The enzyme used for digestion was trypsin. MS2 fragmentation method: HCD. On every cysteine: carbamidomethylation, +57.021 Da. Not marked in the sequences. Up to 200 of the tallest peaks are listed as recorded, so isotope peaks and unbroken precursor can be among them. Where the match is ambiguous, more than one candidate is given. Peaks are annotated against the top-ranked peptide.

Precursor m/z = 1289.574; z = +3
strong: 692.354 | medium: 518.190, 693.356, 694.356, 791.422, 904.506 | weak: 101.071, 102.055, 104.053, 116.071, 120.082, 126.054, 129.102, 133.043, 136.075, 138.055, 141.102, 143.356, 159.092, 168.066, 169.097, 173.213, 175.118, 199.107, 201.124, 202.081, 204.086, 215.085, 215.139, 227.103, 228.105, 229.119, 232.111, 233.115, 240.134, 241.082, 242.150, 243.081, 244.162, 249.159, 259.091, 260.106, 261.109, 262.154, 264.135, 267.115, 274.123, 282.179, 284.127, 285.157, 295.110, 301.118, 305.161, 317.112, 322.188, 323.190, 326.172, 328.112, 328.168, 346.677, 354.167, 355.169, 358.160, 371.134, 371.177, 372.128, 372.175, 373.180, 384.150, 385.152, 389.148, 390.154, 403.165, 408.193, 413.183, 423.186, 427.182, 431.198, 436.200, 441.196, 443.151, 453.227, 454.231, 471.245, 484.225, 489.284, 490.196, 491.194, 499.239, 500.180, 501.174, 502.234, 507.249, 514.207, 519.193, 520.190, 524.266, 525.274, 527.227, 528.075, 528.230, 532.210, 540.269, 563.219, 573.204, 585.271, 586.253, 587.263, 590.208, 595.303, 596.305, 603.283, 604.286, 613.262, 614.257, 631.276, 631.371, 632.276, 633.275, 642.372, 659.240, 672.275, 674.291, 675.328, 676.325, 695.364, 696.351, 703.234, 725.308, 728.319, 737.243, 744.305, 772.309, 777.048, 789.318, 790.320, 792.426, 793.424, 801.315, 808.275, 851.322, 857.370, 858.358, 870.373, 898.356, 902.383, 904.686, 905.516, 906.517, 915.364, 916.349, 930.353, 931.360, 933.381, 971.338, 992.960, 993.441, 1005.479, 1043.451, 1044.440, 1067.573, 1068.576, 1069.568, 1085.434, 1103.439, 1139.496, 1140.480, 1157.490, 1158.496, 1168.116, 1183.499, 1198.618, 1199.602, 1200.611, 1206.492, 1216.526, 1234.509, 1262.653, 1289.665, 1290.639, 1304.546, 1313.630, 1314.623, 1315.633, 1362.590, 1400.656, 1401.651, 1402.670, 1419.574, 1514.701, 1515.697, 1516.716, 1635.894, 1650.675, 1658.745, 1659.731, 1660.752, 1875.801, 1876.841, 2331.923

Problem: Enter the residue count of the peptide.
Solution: 34 residues long.

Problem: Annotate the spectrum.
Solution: y1 +R 175.118, y2 +F 322.188, y3 +M 453.227, y4 +A 524.266, y5 +A 595.303, y6 +P 692.354, y6^2 346.677, y7 +V 791.422, y8 +L 904.506, y9 +Y 1067.573, y10 +M 1198.618, y11 +D 1313.630, y12 +S 1400.656, y13 +N 1514.701, y15 +GS 1658.745, b2 +CV 260.106, b3 +E 389.148, b4 +E 518.190, b5 +L 631.276, b6 +P 728.319, b7 +E 857.370, b8 +W 1043.451, b9 +N 1157.490, b10 +F 1304.546, b11 +D 1419.574, b14 +GSS 1650.675, y2-17 305.161, y3-17 436.200, y6-17 675.328, y18-17^2 993.441, b3-18 371.134, b4-18 500.180, b5-18 613.262, a1 133.043, a2 232.111, a4 490.196, a5 603.283, internal PA-28 141.102, internal PA 169.097, internal PE-28 199.107, internal VE-28 201.124, internal SN 202.081, internal TL 215.139, internal PE 227.103, internal VE 229.119, internal PAA 240.134, internal EE-18 241.082, internal LQ 242.150, internal EE 259.091, internal MY-28 267.115, internal AAM 274.123, internal MY 295.110, internal EEL-18 354.167, internal VEE 358.160, internal PAAM 371.177, internal EEL 372.175, internal MYL 408.193, internal PEW 413.183, internal VEEL 471.245, internal PEWN 527.227, internal PEWNF 674.291, internal PEWNFD 789.318, Q immonium 101.071, E immonium 102.055, M immonium 104.053, F immonium 120.082, Y immonium 136.075, W immonium 159.092, internal PE iso1 228.105, a2 iso1 233.115, b2 iso1 261.109, y2 iso1 323.190, internal EEL-18 iso1 355.169, internal EEL iso1 373.180, b3 iso1 390.154, y3 iso1 454.231, a4 iso1 491.194, b4 iso1 519.193, y4 iso1 525.274, internal PEWN iso1 528.230, y5 iso1 596.305, a5 iso1 604.286, b5 iso1 632.276, b5 iso2 633.275, y6-17 iso1 676.325, y6 iso1 693.356, y6 iso2 694.356, y6 iso3 695.364, internal PEWNFD iso1 790.320, y7 iso1 792.426, y7 iso2 793.424, y8 iso1 905.516, y8 iso2 906.517, y9 iso1 1068.576, b9 iso1 1158.496, y11 iso1 1314.623, y11 iso2 1315.633, y12 iso1 1401.651, y13 iso1 1515.697

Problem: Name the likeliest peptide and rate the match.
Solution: CVEELPEWNFDGSSTLQSEGSNSDMYLVPAAMFR
Confidence: 0.99

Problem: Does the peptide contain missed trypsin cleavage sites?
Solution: No, none.